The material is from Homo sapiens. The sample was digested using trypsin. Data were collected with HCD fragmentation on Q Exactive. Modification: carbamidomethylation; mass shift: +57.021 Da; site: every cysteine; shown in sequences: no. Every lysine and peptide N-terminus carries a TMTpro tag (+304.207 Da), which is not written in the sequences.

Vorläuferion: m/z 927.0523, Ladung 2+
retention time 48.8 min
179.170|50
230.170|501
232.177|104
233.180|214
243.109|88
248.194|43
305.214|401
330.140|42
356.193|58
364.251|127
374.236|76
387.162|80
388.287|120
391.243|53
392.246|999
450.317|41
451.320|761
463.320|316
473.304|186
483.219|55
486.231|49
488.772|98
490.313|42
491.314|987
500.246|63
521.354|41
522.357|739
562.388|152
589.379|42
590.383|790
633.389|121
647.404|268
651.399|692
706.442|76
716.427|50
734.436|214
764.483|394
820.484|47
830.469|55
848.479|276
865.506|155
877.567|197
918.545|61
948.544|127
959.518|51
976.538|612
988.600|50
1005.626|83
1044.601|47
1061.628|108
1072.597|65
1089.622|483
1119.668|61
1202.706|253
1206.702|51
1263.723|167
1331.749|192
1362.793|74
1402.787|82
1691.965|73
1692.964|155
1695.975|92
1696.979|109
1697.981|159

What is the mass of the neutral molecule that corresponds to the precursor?
1852.090 Da, from (m/z − 1.00728) × 2.

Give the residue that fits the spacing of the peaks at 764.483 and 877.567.
The gap equals 113.084 and corresponds to leucine or isoleucine (L/I), which has a residue mass of 113.084.

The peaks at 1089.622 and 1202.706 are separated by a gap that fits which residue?
It works out to 113.084, which fits leucine or isoleucine (L/I) (residue mass 113.084).

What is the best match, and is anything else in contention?
SVVGSNQLIEAK
Match confidence: 99%

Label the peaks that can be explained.
int(NQ) (243.109); intact tag (305.214); int(SNQ) (330.140); int(NQL) (356.193); a(1) (364.251); int(GSNQ) (387.162); b(1) (392.246); y(1) (451.320); a(2) (463.320); b(2)-H2O (473.304); b(2) (491.314); y(2) (522.357); a(3) (562.388); b(3) (590.383); y(3)-H2O (633.389); b(4) (647.404); y(3) (651.399); a(5) (706.442); b(5)-H2O (716.427); b(5) (734.436); y(4) (764.483); a(6) (820.484); b(6)-H2O (830.469); b(6) (848.479); y(5) (877.567); precursor-NH3++ (918.545); a(7) (948.544); b(7)-NH3 (959.518); b(7) (976.538); y(6)-NH3 (988.600); y(6) (1005.626); a(8) (1061.628); b(8)-NH3 (1072.597); b(8) (1089.622); y(7) (1119.668); b(9) (1202.706); y(8) (1206.702); y(9) (1263.723); b(10) (1331.749); y(10) (1362.793); b(11) (1402.787)

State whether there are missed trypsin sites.
Missed cleavages: none.

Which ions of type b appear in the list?
b1, b2, b3, b4, b5, b6, b7, b8, b9, b10 and b11.